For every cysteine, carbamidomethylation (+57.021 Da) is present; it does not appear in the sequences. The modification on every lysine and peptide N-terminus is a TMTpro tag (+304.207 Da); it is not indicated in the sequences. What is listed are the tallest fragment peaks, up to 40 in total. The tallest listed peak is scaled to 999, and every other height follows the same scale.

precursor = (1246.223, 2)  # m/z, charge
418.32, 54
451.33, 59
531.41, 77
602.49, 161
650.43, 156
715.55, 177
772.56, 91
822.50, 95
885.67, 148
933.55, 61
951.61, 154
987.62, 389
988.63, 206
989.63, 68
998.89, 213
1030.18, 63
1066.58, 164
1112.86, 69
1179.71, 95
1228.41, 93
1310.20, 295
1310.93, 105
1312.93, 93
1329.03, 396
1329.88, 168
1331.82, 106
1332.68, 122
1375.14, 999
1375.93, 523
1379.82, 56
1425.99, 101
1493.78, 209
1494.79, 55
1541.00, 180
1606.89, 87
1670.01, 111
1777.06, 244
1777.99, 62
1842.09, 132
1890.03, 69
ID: ILAIGLINEALDEGDAQK
Conf.: confident, 99%
Monoisotopic mass: 2490.4190 Da
Matched intensity: 47%
Protein: Ras GTPase-activating-like protein IQGAP1 (IQGAP1, P46940)
Position in protein: 539-556
Measured neutral mass: 2490.431 Da
Residues whose order the peaks leave open: E9-A10, G14-D15, A16-Q17
Matched peaks:
| m/z | ion |
|---|---|
| 451.33 | y1 |
| 650.43 | y3 |
| 822.50 | y5 |
| 951.61 | y6 |
| 1066.58 | y7 |
| 1179.71 | y8 |
| 1379.82 | y10 |
| 1493.78 | y11 |
| 1606.89 | y12 |
| 1777.06 | y14 |
| 1890.03 | y15 |
| 418.32 | b1 |
| 531.41 | b2 |
| 602.49 | b3 |
| 715.55 | b4 |
| 772.56 | b5 |
| 885.67 | b6 |
| 998.89 | b7 |
| 1112.86 | b8 |
| 1312.93 | b10 |
| 1425.99 | b11 |
| 1541.00 | b12 |
| 1670.01 | b13 |
| 1842.09 | b15 |
| 933.55 | y6-H2O |
| 1494.79 | y11 isotope |
| 1777.99 | y14 isotope |

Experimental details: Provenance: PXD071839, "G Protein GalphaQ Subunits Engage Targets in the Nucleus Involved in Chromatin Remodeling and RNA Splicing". Sample: Homo sapiens. Sample details: strain: HEK293A; material: cells; extract: streptavidin pulldown of biotinylated proteins; multiplexed conditions: Galphaq(Q209L)-TurboID, Galphaq(wild type)-TurboID, TurboID-CaaX control. The protease here was trypsin. Instrument: Orbitrap Fusion (fragmentation by CID). Low-resolution MS/MS; allow 0.5 m/z on fragment masses.